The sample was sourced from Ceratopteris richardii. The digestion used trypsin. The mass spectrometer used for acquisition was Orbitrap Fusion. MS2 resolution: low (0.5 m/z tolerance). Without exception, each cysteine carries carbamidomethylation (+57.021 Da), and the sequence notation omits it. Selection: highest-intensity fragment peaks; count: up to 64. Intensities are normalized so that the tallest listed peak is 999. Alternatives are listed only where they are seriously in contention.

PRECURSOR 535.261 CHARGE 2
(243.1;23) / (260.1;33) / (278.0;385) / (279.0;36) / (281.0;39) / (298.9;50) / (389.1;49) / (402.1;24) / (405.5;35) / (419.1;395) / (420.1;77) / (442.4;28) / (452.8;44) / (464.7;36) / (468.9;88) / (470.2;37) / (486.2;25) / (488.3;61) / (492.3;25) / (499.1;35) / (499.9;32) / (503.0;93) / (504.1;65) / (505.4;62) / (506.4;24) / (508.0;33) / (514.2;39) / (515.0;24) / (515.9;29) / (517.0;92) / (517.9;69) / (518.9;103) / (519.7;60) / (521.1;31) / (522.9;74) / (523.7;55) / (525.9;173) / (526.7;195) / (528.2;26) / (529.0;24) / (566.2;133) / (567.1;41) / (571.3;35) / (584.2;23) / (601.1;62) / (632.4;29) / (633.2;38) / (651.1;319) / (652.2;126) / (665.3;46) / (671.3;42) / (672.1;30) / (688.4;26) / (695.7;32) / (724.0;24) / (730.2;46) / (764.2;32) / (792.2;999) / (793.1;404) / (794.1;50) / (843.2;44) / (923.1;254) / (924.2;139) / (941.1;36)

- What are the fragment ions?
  {"y2 +MK": 278.0, "y5 +FPE": 651.1, "b3 +RFD": 419.1, "b4 +F": 566.2, "b6 +PE": 792.2, "y2-H2O": 260.1, "y3-H2O": 389.1, "y4-H2O": 486.2, "y5-H2O": 633.2, "b3-NH3": 402.1, "a6": 764.2, "b3 iso1": 420.1, "b4 iso1": 567.1, "y5 iso1": 652.2, "b6 iso1": 793.1}

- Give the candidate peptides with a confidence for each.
  RFDFPEMK - 90%

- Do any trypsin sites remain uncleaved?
  1 found, after R1.

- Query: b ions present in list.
  b3, b4 and b6.

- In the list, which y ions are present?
  y2 and y5.

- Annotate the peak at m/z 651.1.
  The signal at m/z 651.1 is annotated y5: the last 5 residues (FPEMK), charge 1+.